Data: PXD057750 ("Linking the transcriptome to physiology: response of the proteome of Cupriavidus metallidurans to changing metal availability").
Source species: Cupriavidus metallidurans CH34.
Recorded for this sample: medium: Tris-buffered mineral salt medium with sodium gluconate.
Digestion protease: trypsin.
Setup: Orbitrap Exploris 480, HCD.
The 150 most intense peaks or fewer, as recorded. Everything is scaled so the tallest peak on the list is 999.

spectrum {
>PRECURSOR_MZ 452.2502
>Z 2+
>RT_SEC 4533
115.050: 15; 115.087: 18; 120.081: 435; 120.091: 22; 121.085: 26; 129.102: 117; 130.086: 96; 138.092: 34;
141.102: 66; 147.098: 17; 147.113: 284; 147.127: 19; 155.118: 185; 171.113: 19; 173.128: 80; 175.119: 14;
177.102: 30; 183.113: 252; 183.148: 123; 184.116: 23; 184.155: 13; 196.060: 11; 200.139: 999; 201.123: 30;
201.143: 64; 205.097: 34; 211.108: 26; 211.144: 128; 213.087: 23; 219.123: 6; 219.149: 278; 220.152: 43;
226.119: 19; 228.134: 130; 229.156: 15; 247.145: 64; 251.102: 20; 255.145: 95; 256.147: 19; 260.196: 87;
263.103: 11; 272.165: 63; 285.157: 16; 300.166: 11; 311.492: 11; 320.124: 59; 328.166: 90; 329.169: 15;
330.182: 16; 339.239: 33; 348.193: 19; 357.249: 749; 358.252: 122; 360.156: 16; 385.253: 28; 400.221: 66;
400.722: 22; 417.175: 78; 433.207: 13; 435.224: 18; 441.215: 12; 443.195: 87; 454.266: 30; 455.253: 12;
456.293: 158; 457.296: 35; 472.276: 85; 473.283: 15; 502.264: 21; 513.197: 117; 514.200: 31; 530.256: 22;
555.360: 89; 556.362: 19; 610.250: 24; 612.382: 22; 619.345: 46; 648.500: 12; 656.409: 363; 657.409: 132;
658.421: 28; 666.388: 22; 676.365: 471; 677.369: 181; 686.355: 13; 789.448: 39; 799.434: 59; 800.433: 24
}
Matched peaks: immonium F (120.081) | immonium F iso1 (121.085) | y1-H2O (129.102) | y1-NH3 (130.086) | y1 (147.113) | int LG (171.113) | int GF-CO (177.102) | int PL-CO (183.148) | a2 (200.139) | a2 iso1 (201.143) | int GF (205.097) | b2-NH3 (211.108) | int PL (211.144) | int DP (213.087) | b2 (228.134) | y2 (260.196) | int FD (263.103) | b3 (285.157) | int GFD (320.124) | y3-H2O (339.239) | y3 (357.249) | y3 iso1 (358.252) | int FDP (360.156) | int GFDP (417.175) | int LGFD (433.207) | y4-H2O (454.266) | y4-NH3 (455.253) | y4 (472.276) | y4 iso1 (473.283) | y5 (619.345) | y6 (676.365) | y6 iso1 (677.369) | y7 (789.448)
Shortlist:
  NLGFDPLK - very strong, 99%
Precursor mass error: -0.4 ppm | Share of listed intensity explained: 60% | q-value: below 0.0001 | Protein match: Extra-cytoplasmic Solute Receptor (bug, Q1LS60) | Protein's organism: Cupriavidus metallidurans | Precursor neutral mass: 902.486 Da
Apparently also in the isolation window: FVTVALPR, charge 2, m/z 451.78; its peaks: y1 (175.119) | b2 (247.145) | b3 (348.193) | y3 (385.253) | y4 (456.293) | y5 (555.360) | y6 (656.409)